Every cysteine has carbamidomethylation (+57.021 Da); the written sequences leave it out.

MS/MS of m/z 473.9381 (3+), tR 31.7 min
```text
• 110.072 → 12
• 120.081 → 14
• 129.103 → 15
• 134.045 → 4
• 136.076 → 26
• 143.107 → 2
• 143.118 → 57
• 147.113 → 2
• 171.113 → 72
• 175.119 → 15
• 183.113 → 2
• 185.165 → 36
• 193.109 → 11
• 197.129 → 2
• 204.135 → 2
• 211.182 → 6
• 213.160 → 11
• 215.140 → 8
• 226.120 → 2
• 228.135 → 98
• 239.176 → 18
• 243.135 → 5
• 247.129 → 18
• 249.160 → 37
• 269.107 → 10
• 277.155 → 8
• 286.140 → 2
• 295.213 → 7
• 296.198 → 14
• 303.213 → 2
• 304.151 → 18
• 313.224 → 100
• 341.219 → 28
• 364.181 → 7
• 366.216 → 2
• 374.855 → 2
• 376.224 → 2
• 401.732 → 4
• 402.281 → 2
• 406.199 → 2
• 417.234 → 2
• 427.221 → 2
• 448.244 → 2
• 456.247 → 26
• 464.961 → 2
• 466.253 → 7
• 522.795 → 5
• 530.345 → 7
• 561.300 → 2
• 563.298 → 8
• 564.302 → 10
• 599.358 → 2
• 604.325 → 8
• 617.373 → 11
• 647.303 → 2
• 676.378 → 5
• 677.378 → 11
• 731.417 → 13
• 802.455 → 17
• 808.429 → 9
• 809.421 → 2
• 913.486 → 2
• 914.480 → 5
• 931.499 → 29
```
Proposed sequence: VIYIEANSGAVKR
Confidence: confident, 99%
Calculated mass: 1418.7882 Da; Mass error: +3.0 ppm; Intensity explained: 35%; Protein: RuvB-like 1 (RUVBL1, Q9Y265); Protein positions: 190-202; Precursor neutral mass: 1418.792 Da; Order not shown by the fragments: V1-I2, G9-A10
Identified fragments:
- imm Y, 136.076
- y1, 175.119
- a2, 185.165
- b2, 213.160
- internal GAV, 228.135
- y2, 303.213
- y7^2+, 366.216
- b3, 376.224
- y8^2+, 401.732
- y3, 402.281
- internal YIE, 406.199
- y9^2+, 466.253
- y10^2+, 522.795
- y5, 530.345
- y6-H2O, 599.358
- y11^2+, 604.325
- y6, 617.373
- y7, 731.417
- y8, 802.455
- y9-H2O, 913.486
- y9-NH3, 914.480
- y9, 931.499

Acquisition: Source species: Homo sapiens. Peptides were fragmented with HCD.